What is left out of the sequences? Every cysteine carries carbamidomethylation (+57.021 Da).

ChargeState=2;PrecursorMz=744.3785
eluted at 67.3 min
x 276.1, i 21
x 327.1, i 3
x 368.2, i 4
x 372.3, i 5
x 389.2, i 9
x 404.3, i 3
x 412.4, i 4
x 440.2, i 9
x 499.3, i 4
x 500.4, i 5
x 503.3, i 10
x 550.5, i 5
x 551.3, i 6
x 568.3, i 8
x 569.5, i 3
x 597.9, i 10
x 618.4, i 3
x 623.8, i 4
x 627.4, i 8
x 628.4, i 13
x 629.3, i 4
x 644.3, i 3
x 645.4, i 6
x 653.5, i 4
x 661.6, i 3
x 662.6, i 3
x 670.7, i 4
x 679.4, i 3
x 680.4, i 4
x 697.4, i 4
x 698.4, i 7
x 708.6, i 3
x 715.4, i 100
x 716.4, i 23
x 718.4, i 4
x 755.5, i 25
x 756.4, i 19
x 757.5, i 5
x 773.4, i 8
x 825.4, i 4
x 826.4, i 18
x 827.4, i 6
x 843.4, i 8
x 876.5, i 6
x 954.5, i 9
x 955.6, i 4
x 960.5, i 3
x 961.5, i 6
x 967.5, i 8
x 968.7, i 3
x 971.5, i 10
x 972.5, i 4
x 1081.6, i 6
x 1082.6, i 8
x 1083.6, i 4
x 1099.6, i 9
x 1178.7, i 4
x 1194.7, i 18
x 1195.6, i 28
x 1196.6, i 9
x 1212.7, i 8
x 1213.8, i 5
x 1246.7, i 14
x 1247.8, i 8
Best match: QLFQQQPDNIKE [confident, 99%]
Error: +0.6 ppm
Matched intensity: 76%
Bond coverage: 8 of 11
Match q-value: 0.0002
Source protein: Mitochondrial import receptor subunit tom20 (tom20, O14225)
Position in protein: 94-105
Protein's organism: Schizosaccharomyces pombe
Matched peaks: y2 = 276.1, y4 = 503.3, y5 = 618.4, y6 = 715.4, y7 = 843.4, y8 = 971.5, y10 = 1246.7, y10++ = 623.8, y11++ = 680.4, b5 = 645.4, b6 = 773.4, b10 = 1212.7, y6-H2O = 697.4, y6-NH3 = 698.4, y7-H2O = 825.4, y7-NH3 = 826.4, y8-NH3 = 954.5, b4-H2O = 499.3, b4-NH3 = 500.4, b5-H2O = 627.4, b5-NH3 = 628.4, b6-H2O = 755.5, b8-H2O = 967.5, b10-H2O = 1194.7, b10-NH3 = 1195.6, b3 or y3 = 389.2, y9-NH3 or b9-NH3 = 1082.6, y9 or b9 = 1099.6, b5-NH3 isotope = 629.3, y6 isotope = 716.4, y7-NH3 isotope = 827.4, y8-NH3 isotope = 955.6, b8-H2O isotope = 968.7, y8 isotope = 972.5, b10-NH3 isotope = 1196.6, b10 isotope = 1213.8, y10 isotope = 1247.8

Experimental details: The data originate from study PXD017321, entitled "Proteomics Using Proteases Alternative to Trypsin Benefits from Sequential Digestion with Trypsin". The specimen is from Schizosaccharomyces pombe OY26. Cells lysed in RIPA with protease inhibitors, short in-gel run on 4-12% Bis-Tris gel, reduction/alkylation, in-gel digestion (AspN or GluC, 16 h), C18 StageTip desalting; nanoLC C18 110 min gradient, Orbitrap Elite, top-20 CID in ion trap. Experimental condition: strain: oy26; material: whole cell lysate; extract: in-gel digest with GluC. Peptides were produced with Glu-C as the protease. Acquisition details: instrument LTQ Orbitrap Elite, fragmentation CID. Fragment m/z values are accurate only to about 0.5.